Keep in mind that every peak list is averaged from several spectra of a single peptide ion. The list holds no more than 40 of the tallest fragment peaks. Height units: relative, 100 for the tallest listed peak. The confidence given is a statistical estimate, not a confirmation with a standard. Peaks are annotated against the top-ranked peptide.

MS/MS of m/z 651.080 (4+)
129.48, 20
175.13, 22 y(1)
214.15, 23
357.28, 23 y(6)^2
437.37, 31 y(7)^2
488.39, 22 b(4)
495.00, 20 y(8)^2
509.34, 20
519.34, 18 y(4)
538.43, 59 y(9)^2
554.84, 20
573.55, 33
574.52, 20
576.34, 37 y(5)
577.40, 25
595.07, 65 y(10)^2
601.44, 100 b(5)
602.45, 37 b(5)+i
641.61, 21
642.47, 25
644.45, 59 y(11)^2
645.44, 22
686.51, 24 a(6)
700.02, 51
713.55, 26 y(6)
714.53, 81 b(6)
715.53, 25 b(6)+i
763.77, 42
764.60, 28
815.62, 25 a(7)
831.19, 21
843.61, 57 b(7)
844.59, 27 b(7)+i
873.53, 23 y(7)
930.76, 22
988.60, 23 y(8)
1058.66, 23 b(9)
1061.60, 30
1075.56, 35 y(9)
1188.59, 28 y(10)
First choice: RLFALLESQQQVLSDC[Carbamidomethyl]HGAWSR
Confidence in the match: very high, 99%
PTMs: carbamidomethylation on C16
Calculated monoisotopic mass: 2600.2918 Da
Share of listed intensity explained: 68%

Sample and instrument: Sample: Zea mays. These are HCD spectra. Fragment tolerance: 0.5 m/z.